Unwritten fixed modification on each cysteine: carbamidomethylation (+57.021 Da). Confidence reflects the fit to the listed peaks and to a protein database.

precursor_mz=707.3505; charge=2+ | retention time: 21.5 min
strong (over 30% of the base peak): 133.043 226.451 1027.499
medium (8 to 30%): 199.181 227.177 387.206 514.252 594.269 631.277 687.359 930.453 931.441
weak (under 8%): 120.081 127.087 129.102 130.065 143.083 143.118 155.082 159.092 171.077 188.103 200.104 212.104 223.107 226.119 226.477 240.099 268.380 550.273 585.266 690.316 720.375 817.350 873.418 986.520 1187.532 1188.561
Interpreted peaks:
687.359: y6
873.418: y8
930.453: y9
1027.499: y10
514.252: y10++
1187.532: y11
594.269: y11++
227.177: b2
387.206: b3
931.441: b9
212.104: y2-H2O
585.266: y11-H2O++
199.181: a2
120.081: imm F
133.043: imm C(cam)
Possible identities:
1. ILCPGGEGFRPNP, 99%
PTMs: only the fixed ones | Chemical formula: C62H96N18O18S | Monoisotopic mass: 1412.6871 Da | Source protein: Fibrillin-1 (FBN1, P35555) | Location: 1587-1599 | Organism: Homo sapiens | Observed mass: 1412.686 Da | Cleavage: one end was not made by the enzyme

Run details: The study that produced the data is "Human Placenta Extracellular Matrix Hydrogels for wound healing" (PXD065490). Organism of origin: Homo sapiens. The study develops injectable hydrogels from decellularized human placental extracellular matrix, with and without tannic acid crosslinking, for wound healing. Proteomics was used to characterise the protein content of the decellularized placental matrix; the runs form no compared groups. The sample: material: decellularized placental extracellular matrix. Proteins were proteolysed with trypsin. Spectrometer: Orbitrap Exploris 480.